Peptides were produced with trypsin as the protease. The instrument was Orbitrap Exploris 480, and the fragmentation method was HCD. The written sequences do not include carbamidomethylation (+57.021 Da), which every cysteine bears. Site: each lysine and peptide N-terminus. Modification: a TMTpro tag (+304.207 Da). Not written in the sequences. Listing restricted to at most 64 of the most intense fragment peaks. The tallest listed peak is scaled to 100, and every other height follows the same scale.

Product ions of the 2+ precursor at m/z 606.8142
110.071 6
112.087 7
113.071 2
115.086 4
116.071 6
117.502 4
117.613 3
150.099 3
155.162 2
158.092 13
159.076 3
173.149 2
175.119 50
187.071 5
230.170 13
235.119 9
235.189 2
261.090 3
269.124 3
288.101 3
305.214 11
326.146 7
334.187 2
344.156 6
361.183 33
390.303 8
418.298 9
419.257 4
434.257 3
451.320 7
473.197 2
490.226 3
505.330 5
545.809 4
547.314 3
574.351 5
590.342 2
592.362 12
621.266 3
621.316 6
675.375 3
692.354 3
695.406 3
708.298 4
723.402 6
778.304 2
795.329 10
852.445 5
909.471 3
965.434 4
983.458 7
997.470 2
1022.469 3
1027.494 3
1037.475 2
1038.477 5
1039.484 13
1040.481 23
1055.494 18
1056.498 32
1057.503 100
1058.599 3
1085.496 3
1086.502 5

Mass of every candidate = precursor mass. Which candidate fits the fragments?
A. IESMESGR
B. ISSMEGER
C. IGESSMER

B; ISSMEGER.

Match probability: 0.99
Interpreted peaks:
112.087,immonium R-NH3
158.092,y1-NH3
175.119,y1
305.214,tag ion
344.156,y3-NH3
361.183,y3
390.303,a1
418.298,b1
473.197,y4-NH3
490.226,y4
505.330,b2
574.351,b3-H2O
592.362,b3
621.266,y5
695.406,a4
708.298,y6
723.402,b4
778.304,y7-NH3
795.329,y7
852.445,b5
909.471,b6